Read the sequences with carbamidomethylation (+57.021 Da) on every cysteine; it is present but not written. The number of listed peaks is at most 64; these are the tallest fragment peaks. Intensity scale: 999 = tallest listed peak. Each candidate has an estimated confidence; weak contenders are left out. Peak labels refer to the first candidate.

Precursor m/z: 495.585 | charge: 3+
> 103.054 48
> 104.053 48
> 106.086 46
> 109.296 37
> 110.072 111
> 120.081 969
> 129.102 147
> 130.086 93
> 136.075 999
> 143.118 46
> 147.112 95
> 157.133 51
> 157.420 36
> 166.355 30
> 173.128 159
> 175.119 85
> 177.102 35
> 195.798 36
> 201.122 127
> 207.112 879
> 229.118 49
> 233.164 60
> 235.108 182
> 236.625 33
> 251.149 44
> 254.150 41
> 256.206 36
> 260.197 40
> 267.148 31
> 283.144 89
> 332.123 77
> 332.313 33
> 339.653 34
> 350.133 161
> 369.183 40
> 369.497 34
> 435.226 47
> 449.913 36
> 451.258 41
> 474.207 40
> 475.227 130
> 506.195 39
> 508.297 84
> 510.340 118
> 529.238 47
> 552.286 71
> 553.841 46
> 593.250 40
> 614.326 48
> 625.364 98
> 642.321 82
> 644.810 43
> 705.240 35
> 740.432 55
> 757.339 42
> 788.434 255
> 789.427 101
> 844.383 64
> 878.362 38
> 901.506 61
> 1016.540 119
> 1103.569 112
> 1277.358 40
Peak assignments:
147.112	y_1
260.197	y_2
510.340	y_4
625.364	y_5
788.434	y_6
901.506	y_7
451.258	y_7^2
1016.540	y_8
1103.569	y_9
552.286	y_9^2
235.108	b_2
129.102	y_1-H2O
130.086	y_1-NH3
207.112	a_2
201.122	int DI-CO
229.118	int DI
251.149	int HL
332.123	int FSD-H2O
350.133	int FSD
529.238	int IYDH
110.072	Imm-H
120.081	Imm-F
136.075	Imm-Y
Match: AYFSDIYDHLLK (near certain)
Elemental formula: C71H101N15O20; Explained intensity: 70%; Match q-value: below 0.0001; Source protein: Magnesium transport protein CorA (corA, A0ABM5LU64); Taxon: Bacillus atrophaeus; Neutral mass: 1483.733 Da

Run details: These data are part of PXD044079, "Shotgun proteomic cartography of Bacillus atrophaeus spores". Taxon: Bacillus atrophaeus ATCC 9372. Experimental condition: strain: ATCC 9372; material: spores; extract: SDS-PAGE single band, trypsin digest. The digest was prepared with trypsin. Acquisition was done on Q Exactive HF.